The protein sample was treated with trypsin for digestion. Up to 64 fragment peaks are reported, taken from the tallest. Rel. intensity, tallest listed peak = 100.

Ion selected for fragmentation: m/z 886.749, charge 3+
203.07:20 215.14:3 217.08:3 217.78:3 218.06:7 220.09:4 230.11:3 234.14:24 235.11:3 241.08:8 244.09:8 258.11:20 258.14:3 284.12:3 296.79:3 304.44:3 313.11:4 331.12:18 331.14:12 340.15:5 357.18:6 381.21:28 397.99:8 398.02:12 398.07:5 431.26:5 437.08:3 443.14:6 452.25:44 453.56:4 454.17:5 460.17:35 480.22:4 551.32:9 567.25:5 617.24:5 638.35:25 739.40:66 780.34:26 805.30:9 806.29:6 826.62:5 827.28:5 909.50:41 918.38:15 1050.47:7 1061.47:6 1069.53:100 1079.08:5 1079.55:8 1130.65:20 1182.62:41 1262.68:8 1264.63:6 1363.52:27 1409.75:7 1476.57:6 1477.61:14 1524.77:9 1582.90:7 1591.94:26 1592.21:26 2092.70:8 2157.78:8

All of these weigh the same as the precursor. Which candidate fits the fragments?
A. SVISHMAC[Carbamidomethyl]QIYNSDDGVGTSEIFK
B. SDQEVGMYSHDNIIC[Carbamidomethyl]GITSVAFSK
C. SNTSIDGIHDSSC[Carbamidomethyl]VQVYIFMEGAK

B
b and y ion matches: 0 for A, 15 for B and 0 for C.

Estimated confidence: fairly high
Annotation:
b2+: 203.07
internal-IT: 215.14
internal-C[Carbamidomethyl]G: 218.06
internal-QE-CO: 230.11
y2+: 234.14
internal-FS: 235.11
internal-DQ: 244.09
internal-QE: 258.11
internal-SVA: 258.14
b3-H2O+: 313.11
b3+: 331.12
internal-IC[Carbamidomethyl]G: 331.14
internal-QEV: 357.18
y3+: 381.21
b4-NH3+: 443.14
y4+: 452.25
internal-SHDN: 454.17
b4+: 460.17
internal-HDNI: 480.22
y5+: 551.32
y6+: 638.35
y7+: 739.40
y9+: 909.50
y10+: 1069.53
y11+: 1182.62
b12+: 1363.52
y13+: 1409.75
y14+: 1524.77